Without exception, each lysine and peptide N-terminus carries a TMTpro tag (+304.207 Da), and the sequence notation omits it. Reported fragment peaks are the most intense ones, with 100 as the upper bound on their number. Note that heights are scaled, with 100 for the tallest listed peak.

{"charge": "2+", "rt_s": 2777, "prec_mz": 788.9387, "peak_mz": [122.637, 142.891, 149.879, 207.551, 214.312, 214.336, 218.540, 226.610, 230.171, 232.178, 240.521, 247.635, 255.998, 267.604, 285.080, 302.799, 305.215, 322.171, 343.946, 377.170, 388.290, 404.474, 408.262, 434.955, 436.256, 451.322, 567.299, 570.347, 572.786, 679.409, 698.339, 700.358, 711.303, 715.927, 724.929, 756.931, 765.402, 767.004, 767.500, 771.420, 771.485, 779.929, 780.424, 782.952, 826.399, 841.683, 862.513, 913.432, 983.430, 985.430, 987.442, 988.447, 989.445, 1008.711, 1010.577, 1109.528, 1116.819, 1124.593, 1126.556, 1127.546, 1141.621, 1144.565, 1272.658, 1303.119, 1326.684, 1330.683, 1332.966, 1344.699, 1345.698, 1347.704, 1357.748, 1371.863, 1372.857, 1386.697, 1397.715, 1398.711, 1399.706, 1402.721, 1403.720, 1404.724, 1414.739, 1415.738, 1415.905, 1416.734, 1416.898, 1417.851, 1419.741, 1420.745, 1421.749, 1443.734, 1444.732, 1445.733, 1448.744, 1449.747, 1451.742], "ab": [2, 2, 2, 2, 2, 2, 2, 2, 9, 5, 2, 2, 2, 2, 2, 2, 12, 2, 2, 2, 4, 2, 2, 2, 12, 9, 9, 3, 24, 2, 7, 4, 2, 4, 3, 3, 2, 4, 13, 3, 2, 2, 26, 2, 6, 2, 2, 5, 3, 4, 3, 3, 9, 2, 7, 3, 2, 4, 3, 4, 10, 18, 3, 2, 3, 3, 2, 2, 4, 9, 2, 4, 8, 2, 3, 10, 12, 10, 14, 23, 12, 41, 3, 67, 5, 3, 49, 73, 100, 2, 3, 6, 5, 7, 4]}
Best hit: MMMQSGRK
Match probability: 0.90
PTMs: only the fixed ones; Molecular formula: C53[13C]14H119N15[15N]4O17S3; Mass error: +5.3 ppm; Neutral mass: 1575.863 Da; Residues the ladder does not order: G6-R7
Assignments: p-NH3 2+ 780.42; b1 436.26; intact tag 305.22; y7 1141.62; y1 451.32; b2 567.30; b3 698.34; y6 1010.58; b4 826.40; b5 913.43; y7-NH3 1124.59; b7 1126.56; b7-NH3 1109.53; p-H2O 2+ 779.93; y5-NH3 862.51; a1 408.26

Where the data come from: Species sampled: Mus musculus. Sample details: run type: fraction series; material: cerebellum; fraction: 30. Proteins were digested with trypsin. Tandem mass spectra were obtained on Orbitrap Exploris 480 by means of HCD fragmentation.